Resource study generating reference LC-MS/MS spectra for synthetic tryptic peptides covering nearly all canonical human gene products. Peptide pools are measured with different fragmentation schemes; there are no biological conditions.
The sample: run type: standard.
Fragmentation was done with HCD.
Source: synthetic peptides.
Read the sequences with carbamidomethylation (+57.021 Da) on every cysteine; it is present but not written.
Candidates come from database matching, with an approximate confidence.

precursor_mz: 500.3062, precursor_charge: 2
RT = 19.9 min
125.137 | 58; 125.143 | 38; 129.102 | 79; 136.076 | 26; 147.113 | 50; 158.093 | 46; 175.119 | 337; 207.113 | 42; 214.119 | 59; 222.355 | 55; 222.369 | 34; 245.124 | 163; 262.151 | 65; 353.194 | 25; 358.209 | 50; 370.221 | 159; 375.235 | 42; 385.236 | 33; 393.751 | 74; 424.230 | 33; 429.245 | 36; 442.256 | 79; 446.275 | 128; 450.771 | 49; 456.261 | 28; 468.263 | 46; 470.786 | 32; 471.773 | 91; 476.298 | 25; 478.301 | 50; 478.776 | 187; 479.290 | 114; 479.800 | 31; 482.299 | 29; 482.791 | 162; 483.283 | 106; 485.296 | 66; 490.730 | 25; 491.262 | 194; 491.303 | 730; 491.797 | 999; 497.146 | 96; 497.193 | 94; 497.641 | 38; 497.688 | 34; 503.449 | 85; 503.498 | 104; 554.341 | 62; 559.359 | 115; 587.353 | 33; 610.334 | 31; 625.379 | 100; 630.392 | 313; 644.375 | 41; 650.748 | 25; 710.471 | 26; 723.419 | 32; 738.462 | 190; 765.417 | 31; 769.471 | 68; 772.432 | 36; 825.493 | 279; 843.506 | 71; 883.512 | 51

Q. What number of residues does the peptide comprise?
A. Residues: 9.

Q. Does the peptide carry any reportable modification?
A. No.

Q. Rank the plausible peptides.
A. VNRALALSR
Confidence: 0.99

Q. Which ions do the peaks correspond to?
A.
- 158.093: y1-NH3
- 175.119: y1
- 214.119: b2
- 245.124: y2-NH3
- 262.151: y2
- 353.194: b3-NH3
- 358.209: y3-NH3
- 370.221: b3
- 375.235: y3
- 385.236: y7-NH3 2+
- 393.751: y7 2+
- 424.230: b4-NH3
- 429.245: y4-NH3
- 442.256: y8-NH3 2+
- 446.275: y4
- 450.771: y8 2+
- 491.303: precursor-H2O 2+
- 491.797: precursor-NH3 2+
- 554.341: b5
- 559.359: y5
- 625.379: b6
- 630.392: y6
- 710.471: a7
- 738.462: b7
- 769.471: y7-NH3
- 825.493: b8
- 883.512: y8-NH3